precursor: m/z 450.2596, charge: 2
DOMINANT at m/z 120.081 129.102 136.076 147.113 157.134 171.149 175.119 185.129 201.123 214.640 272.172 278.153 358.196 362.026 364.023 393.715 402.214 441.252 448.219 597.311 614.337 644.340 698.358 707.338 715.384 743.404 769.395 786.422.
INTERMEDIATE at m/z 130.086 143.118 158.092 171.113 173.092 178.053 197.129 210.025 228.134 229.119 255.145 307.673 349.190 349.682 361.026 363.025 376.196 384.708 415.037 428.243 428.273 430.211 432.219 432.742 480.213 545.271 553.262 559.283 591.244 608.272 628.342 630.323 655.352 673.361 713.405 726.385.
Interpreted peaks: 175.119 y1, 272.172 y2, 428.273 y3, 614.337 y5, 307.673 y5^2+, 715.384 y6, 358.196 y6^2+, 786.422 y7, 393.715 y7^2+, 185.129 b2, 628.342 b6, 158.092 y1-17, 255.145 y2-17, 597.311 y5-17, 698.358 y6-17, 349.190 y6-18^2+, 349.682 y6-17^2+, 769.395 y7-17, 384.708 y7-18^2+, 157.134 a2, 441.252 p-18^2+, 173.092 internal AT
ID: IATGERPR
Estimated confidence: 0.99
Could also be: none
Modifications: none; Chemical formula: C37H66N14O12; Monoisotopic mass: 898.4985 Da; Error: +6.9 ppm; Intensity explained: 53%; Bonds covered: 6 of 7; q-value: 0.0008; Order taken from the database: G4-E5

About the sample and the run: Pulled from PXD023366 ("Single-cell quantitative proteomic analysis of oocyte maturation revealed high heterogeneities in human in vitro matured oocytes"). The biological source of the sample is Homo sapiens. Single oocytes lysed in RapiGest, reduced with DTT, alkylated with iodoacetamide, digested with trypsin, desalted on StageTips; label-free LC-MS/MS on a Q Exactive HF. Experimental condition: material: oocyte (single cell); time: metaphase II; treatment: in vivo maturation. Enzyme: trypsin. Fragmentation: HCD; instrument: Q Exactive HF.